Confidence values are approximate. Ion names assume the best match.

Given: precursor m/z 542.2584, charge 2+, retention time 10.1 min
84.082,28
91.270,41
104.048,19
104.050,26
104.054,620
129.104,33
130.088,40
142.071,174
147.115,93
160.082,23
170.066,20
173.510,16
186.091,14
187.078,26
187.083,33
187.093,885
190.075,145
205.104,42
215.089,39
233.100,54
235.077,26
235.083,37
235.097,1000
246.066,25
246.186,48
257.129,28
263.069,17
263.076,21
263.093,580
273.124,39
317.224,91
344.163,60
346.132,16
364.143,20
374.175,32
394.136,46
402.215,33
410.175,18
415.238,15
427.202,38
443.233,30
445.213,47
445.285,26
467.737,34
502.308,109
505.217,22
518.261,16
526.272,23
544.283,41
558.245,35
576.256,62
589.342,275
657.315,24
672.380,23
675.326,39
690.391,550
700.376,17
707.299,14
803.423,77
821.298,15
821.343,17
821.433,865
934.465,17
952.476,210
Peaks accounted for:
* 235.10 = a2
* 821.43 = y8
* 104.05 = immonium M
* 263.09 = b2
* 690.39 = y7
* 589.34 = y6
* 952.48 = y9
* 502.31 = y5
* 147.12 = y1
* 317.22 = y3
* 803.42 = y8-H2O
* 344.16 = internal SGQA
* 233.10 = internal MT
* 246.19 = y2
* 394.14 = b3
* 205.10 = internal MT-CO
* 130.09 = y1-NH3
* 273.12 = internal SGQ
* 215.09 = internal MT-H2O
* 467.74 = y9-H2O^2
* 402.22 = y8-H2O^2
* 129.10 = y1-H2O
* 374.18 = internal TSGQ
* 257.13 = internal GQA
* 84.08 = immonium K-NH3
* 445.29 = y4
* 672.38 = y7-H2O
* 364.14 = internal MMT
* 934.47 = y9-H2O
* 346.13 = internal MMT-H2O
* 186.09 = internal GQ
Possible peptides: {"MMMTSGQAVK": "very strong"}
Mods: none; Calculated monoisotopic mass: 1082.4923 Da; Precursor mass error: +9.2 ppm; Backbone bonds with an ion: 9 of 9; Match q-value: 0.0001; Precursor neutral mass: 1082.502 Da; Stretches of unproven order: none

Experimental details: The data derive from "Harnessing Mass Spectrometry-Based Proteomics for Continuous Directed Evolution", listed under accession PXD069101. Sample species: Saccharomyces cerevisiae. The sample: method: nano C18 LC, Orbitrap Fusion DDA, label-free. Cleaved with trypsin. Frag. method: HCD.